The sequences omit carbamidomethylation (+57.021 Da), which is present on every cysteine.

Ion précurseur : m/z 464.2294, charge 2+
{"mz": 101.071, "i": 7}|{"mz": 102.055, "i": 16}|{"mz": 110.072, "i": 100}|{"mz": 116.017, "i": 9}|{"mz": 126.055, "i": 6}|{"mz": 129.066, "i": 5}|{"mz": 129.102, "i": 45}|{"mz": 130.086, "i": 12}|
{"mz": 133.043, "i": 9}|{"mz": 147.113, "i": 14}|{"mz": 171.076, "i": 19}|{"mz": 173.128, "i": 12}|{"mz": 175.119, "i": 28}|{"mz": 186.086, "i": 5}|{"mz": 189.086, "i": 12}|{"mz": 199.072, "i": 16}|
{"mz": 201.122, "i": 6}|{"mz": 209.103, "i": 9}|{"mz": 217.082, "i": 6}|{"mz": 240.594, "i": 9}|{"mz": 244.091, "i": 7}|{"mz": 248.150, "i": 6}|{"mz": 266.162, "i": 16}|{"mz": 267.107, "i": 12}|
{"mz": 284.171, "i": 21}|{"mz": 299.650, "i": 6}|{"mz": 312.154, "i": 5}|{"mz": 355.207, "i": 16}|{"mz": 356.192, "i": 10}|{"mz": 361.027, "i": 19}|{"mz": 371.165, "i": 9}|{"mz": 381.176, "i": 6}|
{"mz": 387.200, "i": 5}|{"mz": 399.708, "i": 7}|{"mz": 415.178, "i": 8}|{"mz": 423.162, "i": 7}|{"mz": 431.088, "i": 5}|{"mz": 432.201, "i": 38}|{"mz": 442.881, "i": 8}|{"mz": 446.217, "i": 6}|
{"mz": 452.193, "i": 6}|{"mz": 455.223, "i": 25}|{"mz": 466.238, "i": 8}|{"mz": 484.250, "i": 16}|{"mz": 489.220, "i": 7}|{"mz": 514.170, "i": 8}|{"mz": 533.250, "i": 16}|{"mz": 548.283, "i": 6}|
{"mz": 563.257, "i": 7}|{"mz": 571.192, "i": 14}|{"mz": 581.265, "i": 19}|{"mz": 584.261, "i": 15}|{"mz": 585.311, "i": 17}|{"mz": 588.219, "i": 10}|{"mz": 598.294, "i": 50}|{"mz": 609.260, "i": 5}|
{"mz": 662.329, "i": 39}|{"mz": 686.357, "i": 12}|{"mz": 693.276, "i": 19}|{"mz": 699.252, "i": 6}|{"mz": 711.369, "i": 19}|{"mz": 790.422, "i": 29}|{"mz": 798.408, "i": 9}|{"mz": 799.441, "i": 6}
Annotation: [(147.113, "y1"), (284.171, "y2"), (355.207, "y3"), (484.250, "y4"), (598.294, "y5"), (299.650, "y5^2"), (356.192, "y6^2"), (798.408, "y7"), (399.708, "y7^2"), (217.082, "b2"), (129.102, "y1-H2O"), (130.086, "y1-NH3"), (266.162, "y2-H2O"), (466.238, "y4-H2O"), (581.265, "y5-NH3"), (199.072, "b2-H2O"), (312.154, "b3-H2O"), (102.055, "a1"), (189.086, "a2"), (455.223, "prec-H2O^2"), (173.128, "int(SL-CO)"), (201.122, "int(SL)"), (209.103, "int(AH)"), (244.091, "int(NE)"), (110.072, "H immonium")]
Shortlist:
1. ESLNEAHK (99%)
Mods: none
Calculated monoisotopic mass: 926.4458 Da
Precursor error: -1.6 ppm
Share of listed intensity explained: 50%
Bond coverage: 7 of 7
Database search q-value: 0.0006
Order taken from the database: none
Likely also present: HESCGQCTPCR, 3+, precursor 464.51. Ions: y1 175.119, b2 267.107, y3 432.201, b4 514.170, y4 533.250, b5 571.192, y5 693.276, b6 699.252

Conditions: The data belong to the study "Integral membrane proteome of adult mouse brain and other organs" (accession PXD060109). Source species: Mus musculus. Recorded for this sample: genotype: wild type; material: spleen; extract: integral membrane fraction (carbonate-extracted); time: adult. Protein digestion was performed with trypsin.